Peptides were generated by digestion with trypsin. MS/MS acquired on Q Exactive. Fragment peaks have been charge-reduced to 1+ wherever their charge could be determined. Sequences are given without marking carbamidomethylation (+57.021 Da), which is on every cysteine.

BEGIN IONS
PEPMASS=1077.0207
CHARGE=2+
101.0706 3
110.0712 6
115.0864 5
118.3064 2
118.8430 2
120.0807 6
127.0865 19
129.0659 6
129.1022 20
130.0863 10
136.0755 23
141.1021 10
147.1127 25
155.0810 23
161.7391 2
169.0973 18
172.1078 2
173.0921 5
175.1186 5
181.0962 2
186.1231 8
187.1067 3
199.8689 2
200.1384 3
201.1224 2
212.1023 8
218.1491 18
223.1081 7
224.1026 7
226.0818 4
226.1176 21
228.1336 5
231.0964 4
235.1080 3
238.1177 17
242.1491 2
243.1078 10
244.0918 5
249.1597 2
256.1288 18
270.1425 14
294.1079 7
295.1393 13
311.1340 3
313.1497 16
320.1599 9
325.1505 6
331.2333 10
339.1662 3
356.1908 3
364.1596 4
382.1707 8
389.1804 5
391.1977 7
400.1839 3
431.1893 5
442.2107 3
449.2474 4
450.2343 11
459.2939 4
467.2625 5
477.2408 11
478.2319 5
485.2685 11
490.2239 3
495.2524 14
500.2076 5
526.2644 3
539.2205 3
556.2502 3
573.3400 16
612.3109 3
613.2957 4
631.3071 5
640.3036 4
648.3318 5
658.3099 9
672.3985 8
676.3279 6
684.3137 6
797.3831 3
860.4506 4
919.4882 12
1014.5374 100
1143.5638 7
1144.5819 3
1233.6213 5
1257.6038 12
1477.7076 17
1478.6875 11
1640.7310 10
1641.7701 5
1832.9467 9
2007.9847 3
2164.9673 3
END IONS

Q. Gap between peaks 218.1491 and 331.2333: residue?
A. gap=113.0842; residue=leucine or isoleucine (L/I); residue mass=113.0841

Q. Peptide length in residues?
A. 21 residues long.

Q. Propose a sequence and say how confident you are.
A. GPASSLYGYNEPGGMVNQIAK (very strong)

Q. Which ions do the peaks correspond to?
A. 101.0706 [imm Q], 127.0865 [a2], 129.1022 [y1-18], 130.0863 [y1-17], 136.0755 [imm Y], 141.1021 [internal-PA-28], 147.1127 [y1], 155.0810 [b2], 169.0973 [internal-PA], 200.1384 [y2-18], 201.1224 [y2-17], 212.1023 [internal-PGG], 218.1491 [y2], 226.0818 [internal-NE-18], 226.1176 [b3], 238.1177 [internal-PAS-18], 242.1491 [internal-QI], 243.1078 [internal-NQ], 244.0918 [internal-NE], 256.1288 [internal-PAS], 295.1393 [b4-18], 313.1497 [b4], 331.2333 [y3], 356.1908 [internal-NQI], 382.1707 [b5-18], 400.1839 [b5], 442.2107 [internal-PGGMV], 459.2939 [y4], 495.2524 [b6-18], 556.2502 [internal-PGGMVN], 573.3400 [y5], 648.3318 [a7], 658.3099 [b7-18], 672.3985 [y6], 676.3279 [b7], 1014.5374 [y10], 1477.7076 [y14]

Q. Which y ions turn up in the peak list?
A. y1, y2, y3, y4, y5, y6, y10 and y14.

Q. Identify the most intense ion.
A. That's y10 at m/z 1014.5374, in other words the last 10 residues (PGGMVNQIAK), charge 1+.